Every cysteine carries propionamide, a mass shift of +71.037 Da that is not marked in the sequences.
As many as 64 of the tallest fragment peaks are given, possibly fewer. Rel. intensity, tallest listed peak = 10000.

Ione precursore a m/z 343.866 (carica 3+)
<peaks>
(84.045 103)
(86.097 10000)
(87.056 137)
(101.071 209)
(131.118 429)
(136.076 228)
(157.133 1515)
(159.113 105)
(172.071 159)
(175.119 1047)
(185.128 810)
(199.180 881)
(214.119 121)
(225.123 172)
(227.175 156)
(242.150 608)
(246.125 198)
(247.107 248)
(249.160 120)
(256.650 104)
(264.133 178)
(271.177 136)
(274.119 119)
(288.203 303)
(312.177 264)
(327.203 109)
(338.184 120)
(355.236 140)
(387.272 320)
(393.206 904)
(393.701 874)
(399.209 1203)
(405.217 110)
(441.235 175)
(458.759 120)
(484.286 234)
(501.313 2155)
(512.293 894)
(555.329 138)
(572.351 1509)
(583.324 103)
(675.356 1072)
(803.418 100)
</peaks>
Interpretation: ILQYISHR - 99%
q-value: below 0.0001 | From protein: Endoribonuclease LACTB2 (LACTB2, Q1LZ83) | Protein's organism: Bos taurus | Observed mass: 1028.576 Da | Order taken from the database: none
Peak labels: 86.097 [immonium L/I], 399.209 [y3], 675.356 [y5], 175.119 [y1], 393.206 [y6-H2O^2], 512.293 [y4], 199.180 [a2], 393.701 [y6-NH3^2], 242.150 [int(LQ)], 312.177 [y2], 136.076 [immonium Y], 101.071 [immonium Q], 227.175 [b2], 355.236 [b3], 338.184 [y5^2], 256.650 [y4^2], 84.045 [immonium Q-NH3], 803.418 [y6]

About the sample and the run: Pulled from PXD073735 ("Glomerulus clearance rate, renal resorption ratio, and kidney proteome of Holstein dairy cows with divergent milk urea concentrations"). In terms of species, the sample is from Bos taurus. The protease here was trypsin. The instrument was Q Exactive HF.